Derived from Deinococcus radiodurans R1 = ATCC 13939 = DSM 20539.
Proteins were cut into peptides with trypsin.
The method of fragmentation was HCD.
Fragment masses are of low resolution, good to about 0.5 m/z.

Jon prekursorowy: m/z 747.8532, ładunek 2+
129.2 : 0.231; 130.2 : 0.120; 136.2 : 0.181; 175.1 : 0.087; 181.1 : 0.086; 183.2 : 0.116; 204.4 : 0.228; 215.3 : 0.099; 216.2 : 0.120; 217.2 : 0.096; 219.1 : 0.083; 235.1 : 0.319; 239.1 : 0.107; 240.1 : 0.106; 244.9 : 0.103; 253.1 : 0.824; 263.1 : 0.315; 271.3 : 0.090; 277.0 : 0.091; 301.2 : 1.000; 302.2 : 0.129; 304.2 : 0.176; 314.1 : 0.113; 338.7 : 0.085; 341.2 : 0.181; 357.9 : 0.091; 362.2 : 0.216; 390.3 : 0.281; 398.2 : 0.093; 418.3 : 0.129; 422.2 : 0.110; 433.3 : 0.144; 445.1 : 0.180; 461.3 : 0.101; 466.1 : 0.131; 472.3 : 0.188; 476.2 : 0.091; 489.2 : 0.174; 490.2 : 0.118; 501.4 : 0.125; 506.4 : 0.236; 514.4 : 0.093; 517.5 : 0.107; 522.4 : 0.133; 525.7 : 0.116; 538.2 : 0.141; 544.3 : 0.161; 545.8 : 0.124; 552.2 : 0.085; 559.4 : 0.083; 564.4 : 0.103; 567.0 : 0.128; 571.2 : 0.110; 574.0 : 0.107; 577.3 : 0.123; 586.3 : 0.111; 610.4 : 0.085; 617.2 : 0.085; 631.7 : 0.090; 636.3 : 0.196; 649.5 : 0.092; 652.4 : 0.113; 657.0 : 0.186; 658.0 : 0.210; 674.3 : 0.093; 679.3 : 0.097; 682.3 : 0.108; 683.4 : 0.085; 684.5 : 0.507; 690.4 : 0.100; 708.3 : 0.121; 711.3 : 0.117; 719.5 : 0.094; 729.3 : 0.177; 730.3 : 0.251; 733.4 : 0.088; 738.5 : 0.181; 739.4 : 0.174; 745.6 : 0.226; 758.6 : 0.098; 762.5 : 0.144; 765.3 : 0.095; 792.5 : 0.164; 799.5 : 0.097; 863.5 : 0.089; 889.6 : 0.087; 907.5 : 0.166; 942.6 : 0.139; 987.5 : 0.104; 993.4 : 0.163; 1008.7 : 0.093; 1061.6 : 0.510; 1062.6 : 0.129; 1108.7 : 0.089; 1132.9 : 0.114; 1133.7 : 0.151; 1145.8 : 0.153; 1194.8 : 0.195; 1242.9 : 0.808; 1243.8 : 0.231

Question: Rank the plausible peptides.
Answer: DHPNTAC[Carbamidomethyl]IVADPGK (confidence 0.99)

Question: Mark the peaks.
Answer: 204.4 (y2), 301.2 (y3), 586.3 (y6), 466.1 (y9²⁺), 1145.8 (y11), 1242.9 (y12), 253.1 (b2), 636.3 (b6), 1008.7 (b9), 1194.8 (b11), 129.2 (y1-H2O), 235.1 (b2-H2O), 1061.6 (b10-H2O), 1243.8 (y12+i)